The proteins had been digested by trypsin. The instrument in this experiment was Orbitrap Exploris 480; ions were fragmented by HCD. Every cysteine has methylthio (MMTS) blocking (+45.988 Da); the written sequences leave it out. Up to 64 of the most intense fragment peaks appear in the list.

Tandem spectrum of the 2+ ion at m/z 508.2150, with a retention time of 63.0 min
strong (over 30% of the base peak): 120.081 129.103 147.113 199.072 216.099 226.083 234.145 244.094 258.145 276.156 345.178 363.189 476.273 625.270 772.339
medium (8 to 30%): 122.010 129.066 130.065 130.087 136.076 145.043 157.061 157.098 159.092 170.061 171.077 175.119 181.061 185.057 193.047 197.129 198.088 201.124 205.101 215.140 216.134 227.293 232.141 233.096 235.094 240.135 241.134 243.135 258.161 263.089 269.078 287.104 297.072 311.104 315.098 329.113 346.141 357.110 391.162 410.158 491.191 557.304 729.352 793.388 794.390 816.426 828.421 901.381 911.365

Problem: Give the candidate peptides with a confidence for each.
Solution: NEFCLESK
Chance of being right: 0.99

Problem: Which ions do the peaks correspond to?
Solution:
120.081: imm(F)
129.103: y(1)-H2O
130.087: y(1)-NH3
147.113: y(1)
215.140: int LE-CO
216.099: a(2)
216.134: y(2)-H2O
226.083: b(2)-H2O
234.145: y(2)
235.094: int CL-CO
243.135: int LE
244.094: b(2)
263.089: int CL
269.078: int FC-CO
297.072: int FC
345.178: y(3)-H2O
363.189: y(3)
391.162: b(3)
410.158: int FCL
476.273: y(4)
625.270: y(5)
772.339: y(6)
901.381: y(7)

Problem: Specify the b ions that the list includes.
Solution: b2 and b3.

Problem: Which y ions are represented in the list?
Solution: y1, y2, y3, y4, y5, y6 and y7.

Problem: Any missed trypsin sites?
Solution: Zero missed sites.